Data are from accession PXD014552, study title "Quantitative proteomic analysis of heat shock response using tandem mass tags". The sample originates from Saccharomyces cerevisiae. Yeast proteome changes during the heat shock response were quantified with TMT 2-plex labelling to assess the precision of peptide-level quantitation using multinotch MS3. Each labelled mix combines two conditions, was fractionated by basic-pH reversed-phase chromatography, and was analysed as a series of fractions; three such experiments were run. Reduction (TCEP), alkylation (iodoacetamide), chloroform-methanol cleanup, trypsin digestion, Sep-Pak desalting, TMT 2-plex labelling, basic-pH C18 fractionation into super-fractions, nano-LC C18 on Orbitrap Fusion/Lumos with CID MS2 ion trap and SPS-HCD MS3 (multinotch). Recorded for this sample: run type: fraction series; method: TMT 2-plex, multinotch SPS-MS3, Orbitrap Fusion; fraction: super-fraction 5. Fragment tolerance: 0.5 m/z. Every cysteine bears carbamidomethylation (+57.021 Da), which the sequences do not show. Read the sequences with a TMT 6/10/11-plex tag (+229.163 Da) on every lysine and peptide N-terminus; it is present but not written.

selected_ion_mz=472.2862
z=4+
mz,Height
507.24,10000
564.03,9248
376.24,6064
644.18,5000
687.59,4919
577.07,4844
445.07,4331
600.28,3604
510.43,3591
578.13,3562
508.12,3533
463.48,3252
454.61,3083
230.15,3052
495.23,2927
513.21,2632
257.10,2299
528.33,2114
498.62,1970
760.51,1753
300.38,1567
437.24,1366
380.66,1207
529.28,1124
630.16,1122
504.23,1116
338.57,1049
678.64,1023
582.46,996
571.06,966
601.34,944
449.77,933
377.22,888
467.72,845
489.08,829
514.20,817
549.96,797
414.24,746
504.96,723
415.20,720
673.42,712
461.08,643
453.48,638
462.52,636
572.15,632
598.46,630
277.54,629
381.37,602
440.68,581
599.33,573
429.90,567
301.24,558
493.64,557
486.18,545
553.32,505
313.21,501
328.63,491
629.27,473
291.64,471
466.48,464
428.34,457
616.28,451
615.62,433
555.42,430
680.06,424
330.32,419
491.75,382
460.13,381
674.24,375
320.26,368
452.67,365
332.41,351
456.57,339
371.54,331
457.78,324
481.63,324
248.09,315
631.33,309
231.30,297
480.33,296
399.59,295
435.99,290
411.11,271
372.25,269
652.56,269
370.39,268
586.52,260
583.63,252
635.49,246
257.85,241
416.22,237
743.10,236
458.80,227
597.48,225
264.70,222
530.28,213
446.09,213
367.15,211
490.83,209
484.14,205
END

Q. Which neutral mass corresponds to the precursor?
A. Mass (neutral) 1885.116 Da, computed as (m/z − 1.00728) × 4.

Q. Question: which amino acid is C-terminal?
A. K = lysine.

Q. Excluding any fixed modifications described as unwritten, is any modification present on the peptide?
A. No modifications to list.

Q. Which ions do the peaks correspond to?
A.
y1	376.24
y2	513.21
y2 2+	257.10
y3	600.28
y4	760.51
y4 2+	380.66
y5 2+	437.24
b2	414.24
b3	528.33
b6 2+	507.24
b7 2+	564.03
b9 2+	687.59
y2-H2O	495.23
b4-NH3 or y3-H2O	582.46
b8 2+ or y7 2+	644.18
y1 13C	377.22
y2 13C	514.20
y3 13C	601.34

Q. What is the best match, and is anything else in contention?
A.
#1 ALNAGKICSHK (confidence 99%)

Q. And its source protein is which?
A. Pyruvate kinase 1 (CDC19, P00549), residues 167 to 177.

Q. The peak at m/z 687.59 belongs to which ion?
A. Identity of m/z 687.59: b9 2+ - the first 9 residues (ALNAGKICS), charge 2+.

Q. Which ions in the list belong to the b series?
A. b2, b3, b6, b7 and b9.